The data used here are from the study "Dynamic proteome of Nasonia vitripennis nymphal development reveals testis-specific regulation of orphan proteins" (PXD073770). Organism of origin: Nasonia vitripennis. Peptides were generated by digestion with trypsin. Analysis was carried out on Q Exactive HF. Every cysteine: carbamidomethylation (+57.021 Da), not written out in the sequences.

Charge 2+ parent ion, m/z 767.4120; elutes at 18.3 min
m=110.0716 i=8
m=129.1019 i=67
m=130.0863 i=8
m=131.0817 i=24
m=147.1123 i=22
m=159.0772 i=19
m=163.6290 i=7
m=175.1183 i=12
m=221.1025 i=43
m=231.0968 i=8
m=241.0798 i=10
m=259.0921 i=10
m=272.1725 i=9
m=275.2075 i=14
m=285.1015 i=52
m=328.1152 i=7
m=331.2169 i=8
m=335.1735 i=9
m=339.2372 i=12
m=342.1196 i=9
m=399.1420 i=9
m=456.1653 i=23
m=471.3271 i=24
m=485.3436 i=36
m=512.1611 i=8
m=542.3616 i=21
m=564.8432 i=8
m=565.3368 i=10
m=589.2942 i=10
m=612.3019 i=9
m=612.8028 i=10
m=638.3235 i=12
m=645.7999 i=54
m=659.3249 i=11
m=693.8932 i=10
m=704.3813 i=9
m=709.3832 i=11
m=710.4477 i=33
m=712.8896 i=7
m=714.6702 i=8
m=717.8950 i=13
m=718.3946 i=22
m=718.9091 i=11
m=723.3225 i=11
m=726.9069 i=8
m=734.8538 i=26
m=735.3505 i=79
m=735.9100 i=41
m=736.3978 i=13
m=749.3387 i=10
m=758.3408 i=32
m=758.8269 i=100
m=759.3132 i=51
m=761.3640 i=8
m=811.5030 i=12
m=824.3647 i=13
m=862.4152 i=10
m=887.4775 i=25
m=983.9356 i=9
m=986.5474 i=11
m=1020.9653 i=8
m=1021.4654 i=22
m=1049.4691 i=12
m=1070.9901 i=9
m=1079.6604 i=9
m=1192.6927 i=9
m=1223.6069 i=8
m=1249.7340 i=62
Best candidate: M[Oxidation]HGGGPAVTPGAPLKK
Estimated probability: 0.99
Chemical formula: C67H112N20O19S
Precursor mass error: -2.5 ppm
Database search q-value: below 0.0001
Observed mass: 1532.809 Da
Order not fixed by the main ion series: P6-V8, P10-A12, P13-L14
Assignments: imm. H 110.0716 | y1-H2O 129.1019 | y1-NH3 130.0863 | y1 147.1123 | b2-CH4SO 221.1025 | y2 275.2075 | b2 285.1015 | internal-PLK 339.2372 | b3 342.1196 | b4 399.1420 | b5 456.1653 | y4 485.3436 | b8-CH4SO 659.3249 | y15 2+ 693.8932 | y7 710.4477 | b8 723.3225 | y8 811.5030 | b9 824.3647 | b12 1049.4691 | y13 1192.6927 | y14 1249.7340